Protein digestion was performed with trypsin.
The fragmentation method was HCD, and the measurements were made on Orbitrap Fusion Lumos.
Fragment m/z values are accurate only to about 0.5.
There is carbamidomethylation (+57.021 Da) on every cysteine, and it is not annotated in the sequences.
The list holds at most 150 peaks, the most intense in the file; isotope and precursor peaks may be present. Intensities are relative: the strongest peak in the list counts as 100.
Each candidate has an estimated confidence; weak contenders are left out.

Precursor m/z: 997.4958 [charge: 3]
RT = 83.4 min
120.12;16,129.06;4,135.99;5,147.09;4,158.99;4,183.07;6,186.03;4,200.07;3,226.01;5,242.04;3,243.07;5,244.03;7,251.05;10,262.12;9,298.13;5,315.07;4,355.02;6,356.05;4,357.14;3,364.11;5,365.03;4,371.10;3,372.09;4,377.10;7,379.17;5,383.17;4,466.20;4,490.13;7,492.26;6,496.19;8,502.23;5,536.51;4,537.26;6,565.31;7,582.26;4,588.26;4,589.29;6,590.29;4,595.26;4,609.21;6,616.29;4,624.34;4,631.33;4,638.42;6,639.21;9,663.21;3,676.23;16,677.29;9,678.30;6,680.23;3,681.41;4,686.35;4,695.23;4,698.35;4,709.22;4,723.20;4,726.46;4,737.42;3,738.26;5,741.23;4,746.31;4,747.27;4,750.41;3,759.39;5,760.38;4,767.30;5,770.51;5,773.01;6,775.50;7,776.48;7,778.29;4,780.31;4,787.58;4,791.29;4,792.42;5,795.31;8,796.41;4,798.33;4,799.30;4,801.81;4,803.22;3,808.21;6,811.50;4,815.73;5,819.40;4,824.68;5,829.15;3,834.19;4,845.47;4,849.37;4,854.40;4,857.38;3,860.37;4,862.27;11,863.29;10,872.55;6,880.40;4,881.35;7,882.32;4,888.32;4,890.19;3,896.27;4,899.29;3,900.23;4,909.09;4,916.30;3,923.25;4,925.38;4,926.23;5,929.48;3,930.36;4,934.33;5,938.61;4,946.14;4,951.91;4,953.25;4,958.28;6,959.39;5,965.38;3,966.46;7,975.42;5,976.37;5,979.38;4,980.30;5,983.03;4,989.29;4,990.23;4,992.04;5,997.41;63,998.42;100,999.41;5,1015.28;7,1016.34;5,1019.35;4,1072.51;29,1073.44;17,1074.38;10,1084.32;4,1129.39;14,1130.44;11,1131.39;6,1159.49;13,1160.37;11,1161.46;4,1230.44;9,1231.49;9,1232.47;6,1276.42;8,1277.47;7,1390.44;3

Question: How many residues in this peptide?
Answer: It contains 27 residues.

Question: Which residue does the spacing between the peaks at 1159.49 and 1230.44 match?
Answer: Difference 70.95, in line with alanine (A) (residue mass 71.04).

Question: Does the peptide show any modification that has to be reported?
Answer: No.

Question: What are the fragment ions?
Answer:
147.09 → y1 +K
377.10 → y3 +DD
490.13 → y4 +I
589.29 → y5 +V
676.23 → y6 +S
862.27 → y8 +SV
975.42 → y9 +L
1072.51 → y10 +P
1159.49 → y11 +S
1230.44 → y12 +A
737.42 → y14(2+) +NE
251.05 → b2 +LH
364.11 → b3 +L
492.26 → b4 +Q
795.31 → b7 +STD
958.28 → b8 +Y
1015.28 → b9 +G
1129.39 → b10 +N
565.31 → b10(2+)
1276.42 → b11 +F
639.21 → b11(2+)
695.23 → b12(2+) +L
759.39 → b13(2+) +Q
916.30 → b16(2+) +NEA
244.03 → y2-H2O
663.21 → b6-NH3
778.29 → b7-NH3
120.12 → imm F
135.99 → imm Y
677.29 → y6 M+1
796.41 → b7 M+1
1016.34 → b9 M+1
1073.44 → y10 M+1
1130.44 → b10 M+1
1160.37 → y11 M+1
1277.47 → b11 M+1

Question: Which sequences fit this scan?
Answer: LHLQSTDYGNFLQNEASPLSVSVIDDK, probability 99%

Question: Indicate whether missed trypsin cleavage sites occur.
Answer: Zero.